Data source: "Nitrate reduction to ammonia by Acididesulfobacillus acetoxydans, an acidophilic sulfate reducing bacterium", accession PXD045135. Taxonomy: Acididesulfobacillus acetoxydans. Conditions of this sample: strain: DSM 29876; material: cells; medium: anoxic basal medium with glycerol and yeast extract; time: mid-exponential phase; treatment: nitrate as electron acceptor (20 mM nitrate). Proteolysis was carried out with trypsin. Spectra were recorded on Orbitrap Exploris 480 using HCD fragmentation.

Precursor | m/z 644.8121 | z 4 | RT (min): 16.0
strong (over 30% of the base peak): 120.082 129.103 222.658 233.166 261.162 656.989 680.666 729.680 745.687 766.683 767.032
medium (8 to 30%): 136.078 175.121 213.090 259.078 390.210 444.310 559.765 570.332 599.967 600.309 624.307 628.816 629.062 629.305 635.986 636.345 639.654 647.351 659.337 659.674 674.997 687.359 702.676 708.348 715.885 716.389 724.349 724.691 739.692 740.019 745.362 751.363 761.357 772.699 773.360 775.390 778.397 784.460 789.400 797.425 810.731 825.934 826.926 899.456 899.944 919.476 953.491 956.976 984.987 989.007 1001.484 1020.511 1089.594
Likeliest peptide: FLEM(+15.99)AGNM(+15.99)GYHYVNKTEDIRR
Confidence: confident, 99%
Mods: oxidation on M4 and oxidation on M8 | Formula: C111H170N32O35S2 | Error: +9.5 ppm | Intensity explained: 51% | Bond coverage: 11 of 20 | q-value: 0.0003 | Neutral mass: 2575.219 Da | Stretches of unproven order: F1-L2, G6-N7, Y12-D18, I19-R20
Peak annotations: 120.082 immonium F, 136.078 immonium Y, 175.121 y1, 222.658 y3 2+, 233.166 a2, 261.162 b2, 390.210 b3, 444.310 y3, 599.967 y14 3+, 628.816 precursor-CH4SO 4+, 629.062 precursor-CH4SO 4+ M+1, 647.351 y10 2+, 656.989 y16 3+, 680.666 y17 3+, 715.885 y11 2+, 716.389 y11 2+ M+1, 729.680 y18 3+, 772.699 y19 3+, 797.425 y12 2+, 825.934 y13 2+, 899.456 y14 2+, 984.987 y16 2+, 1020.511 y17 2+